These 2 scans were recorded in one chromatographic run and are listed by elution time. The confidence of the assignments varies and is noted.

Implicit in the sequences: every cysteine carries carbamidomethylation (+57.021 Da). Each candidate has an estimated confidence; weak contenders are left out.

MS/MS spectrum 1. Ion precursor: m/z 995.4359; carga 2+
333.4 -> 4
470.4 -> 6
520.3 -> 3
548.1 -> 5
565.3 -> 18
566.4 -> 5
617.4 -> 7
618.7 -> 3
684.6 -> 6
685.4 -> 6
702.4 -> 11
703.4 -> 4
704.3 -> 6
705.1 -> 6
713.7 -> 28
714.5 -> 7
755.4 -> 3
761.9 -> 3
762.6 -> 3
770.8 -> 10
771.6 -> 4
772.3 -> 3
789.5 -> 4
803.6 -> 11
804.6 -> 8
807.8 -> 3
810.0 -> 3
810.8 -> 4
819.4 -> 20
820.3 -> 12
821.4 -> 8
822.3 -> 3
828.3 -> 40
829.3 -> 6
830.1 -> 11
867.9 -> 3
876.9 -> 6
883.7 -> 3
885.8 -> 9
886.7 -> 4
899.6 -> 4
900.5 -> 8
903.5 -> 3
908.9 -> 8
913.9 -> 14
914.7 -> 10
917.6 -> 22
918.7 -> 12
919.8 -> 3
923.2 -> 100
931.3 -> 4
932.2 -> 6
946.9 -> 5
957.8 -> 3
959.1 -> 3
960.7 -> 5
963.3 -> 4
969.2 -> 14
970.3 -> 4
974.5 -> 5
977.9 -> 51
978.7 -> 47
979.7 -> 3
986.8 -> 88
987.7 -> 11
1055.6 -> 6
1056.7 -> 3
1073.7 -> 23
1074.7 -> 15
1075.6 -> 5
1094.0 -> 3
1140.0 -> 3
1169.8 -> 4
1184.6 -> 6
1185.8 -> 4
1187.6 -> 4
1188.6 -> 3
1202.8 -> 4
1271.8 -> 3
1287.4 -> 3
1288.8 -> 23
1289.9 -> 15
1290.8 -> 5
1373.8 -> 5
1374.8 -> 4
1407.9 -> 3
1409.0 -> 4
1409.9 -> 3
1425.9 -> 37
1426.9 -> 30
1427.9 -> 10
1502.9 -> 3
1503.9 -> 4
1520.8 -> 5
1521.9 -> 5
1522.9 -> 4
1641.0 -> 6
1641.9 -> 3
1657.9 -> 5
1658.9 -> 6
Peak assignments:
333.4	y2
470.4	y3
617.4	y4
803.6	y5
917.6	y6
1073.7	y8
1288.8	y10
1425.9	y11
713.7	y11^2
828.3	y13^2
885.8	y14^2
565.3	b5
702.4	b6
789.5	b7
974.5	b9
1187.6	b11
1373.8	b12
1520.8	b13
1657.9	b14
1271.8	y10-17
1407.9	y11-18
1055.6	b10-18
900.5	y6-17 or b8-17
986.8	precursor-18^2
566.4	b5 13C
703.4	b6 13C
918.7	y6 13C
1074.7	y8 13C
1188.6	b11 13C
1289.9	y10 13C
1374.8	b12 13C
1426.9	y11 13C
1521.9	b13 13C
1658.9	b14 13C
Likeliest peptide: YGDNN(deam)HSQGVNWFHWK - 0.85; alternatively YGDN(deam)NHSQGVNWFHWK - 0.10
Positional isomers that this scan does not fully resolve.
Modifications: deamidation on N5 | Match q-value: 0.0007

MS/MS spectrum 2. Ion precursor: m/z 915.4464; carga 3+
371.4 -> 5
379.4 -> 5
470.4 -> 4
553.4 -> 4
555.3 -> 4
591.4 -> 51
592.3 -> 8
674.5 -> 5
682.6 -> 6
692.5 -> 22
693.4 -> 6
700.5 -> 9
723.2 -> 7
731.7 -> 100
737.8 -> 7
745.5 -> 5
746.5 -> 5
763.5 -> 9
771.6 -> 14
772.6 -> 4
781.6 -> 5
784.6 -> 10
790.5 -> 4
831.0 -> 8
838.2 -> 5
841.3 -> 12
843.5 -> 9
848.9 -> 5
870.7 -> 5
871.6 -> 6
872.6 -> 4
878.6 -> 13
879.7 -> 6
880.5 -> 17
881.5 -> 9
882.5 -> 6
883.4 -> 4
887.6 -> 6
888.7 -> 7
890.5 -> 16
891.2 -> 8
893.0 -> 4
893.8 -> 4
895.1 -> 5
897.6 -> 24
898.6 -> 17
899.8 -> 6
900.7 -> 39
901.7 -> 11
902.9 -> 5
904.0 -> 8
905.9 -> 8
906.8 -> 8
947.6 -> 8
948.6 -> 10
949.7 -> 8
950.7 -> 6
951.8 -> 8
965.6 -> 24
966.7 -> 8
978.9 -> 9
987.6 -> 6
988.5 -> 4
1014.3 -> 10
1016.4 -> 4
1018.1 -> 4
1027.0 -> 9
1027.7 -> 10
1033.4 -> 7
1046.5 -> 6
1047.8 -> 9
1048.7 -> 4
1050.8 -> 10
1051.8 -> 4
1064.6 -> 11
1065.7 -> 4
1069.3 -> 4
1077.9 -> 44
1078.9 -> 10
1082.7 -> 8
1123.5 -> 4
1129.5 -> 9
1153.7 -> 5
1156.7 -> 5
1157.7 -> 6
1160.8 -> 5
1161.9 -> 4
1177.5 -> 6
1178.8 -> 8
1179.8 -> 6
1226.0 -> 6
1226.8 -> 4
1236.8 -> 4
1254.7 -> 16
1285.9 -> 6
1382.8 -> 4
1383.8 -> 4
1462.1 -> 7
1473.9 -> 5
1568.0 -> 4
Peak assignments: no assignments
Likeliest peptide: none found

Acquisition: The material is from Homo sapiens. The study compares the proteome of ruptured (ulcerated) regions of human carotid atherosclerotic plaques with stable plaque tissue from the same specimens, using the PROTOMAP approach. Sample details: material: carotid atherosclerotic plaque tissue; clinical group: carotid atherosclerosis; method: SDS-PAGE in-gel tryptic digest, label-free LC-MS/MS; fraction: gel band 1. Proteolytic enzyme: trypsin. Precursor fragmentation: CID. Expect fragment mass errors of up to 0.5 m/z.